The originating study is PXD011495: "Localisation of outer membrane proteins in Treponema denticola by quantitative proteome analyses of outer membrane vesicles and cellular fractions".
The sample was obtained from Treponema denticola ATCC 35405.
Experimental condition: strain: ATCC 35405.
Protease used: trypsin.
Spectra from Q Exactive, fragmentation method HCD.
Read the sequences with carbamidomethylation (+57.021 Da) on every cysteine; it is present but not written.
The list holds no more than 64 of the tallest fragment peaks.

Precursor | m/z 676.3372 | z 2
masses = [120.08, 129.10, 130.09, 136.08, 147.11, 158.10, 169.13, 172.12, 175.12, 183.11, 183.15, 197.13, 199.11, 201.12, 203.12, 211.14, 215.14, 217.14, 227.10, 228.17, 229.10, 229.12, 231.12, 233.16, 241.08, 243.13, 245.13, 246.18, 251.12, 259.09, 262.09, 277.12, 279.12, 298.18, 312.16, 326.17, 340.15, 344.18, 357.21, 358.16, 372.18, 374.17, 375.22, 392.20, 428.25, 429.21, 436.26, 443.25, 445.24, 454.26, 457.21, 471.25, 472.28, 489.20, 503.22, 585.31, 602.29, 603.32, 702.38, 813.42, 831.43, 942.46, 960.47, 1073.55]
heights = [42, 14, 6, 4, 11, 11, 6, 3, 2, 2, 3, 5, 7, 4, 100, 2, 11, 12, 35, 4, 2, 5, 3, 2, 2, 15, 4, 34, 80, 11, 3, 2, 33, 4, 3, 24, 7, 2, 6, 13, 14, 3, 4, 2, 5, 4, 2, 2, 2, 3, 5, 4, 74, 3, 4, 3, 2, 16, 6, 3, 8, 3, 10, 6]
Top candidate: FMIEEVMPEVK
Estimated probability: 99%
Modified residues: none
Molecular formula: C61H98N12O18S2
Monoisotopic mass: 1350.6563 Da
Mass error: +2.6 ppm
Explained intensity: 74%
Species: Treponema denticola
Order not fixed by the main ion series: F1-M2
Peak identities: y(1) at 147.11, y(2) at 246.18, y(3) at 375.22, y(4) at 472.28, y(5) at 603.32, y(6) at 702.38, y(7) at 831.43, y(8) at 960.47, y(9) at 1073.55, b(2) at 279.12, b(3) at 392.20, y(1)-H2O at 129.10, y(1)-NH3 at 130.09, y(2)-H2O at 228.17, y(3)-H2O at 357.21, y(4)-H2O at 454.26, y(5)-H2O at 585.31, y(7)-H2O at 813.42, y(8)-H2O at 942.46, a(2) at 251.12, int. PE-CO at 199.11, int. EV-CO at 201.12, int. IE-CO at 215.14, int. MI-CO at 217.14, int. PE at 227.10, int. MP at 229.10, int. EV at 229.12, int. VM at 231.12, int. EE-H2O at 241.08, int. IE at 243.13, int. MI at 245.13, int. EE at 259.09, int. PEV at 326.17, int. IEE at 372.18, int. MIE at 374.17, int. EVMP at 457.21, int. IEEV at 471.25, int. EEVM at 489.20, int. MIEE at 503.22, imm(F) at 120.08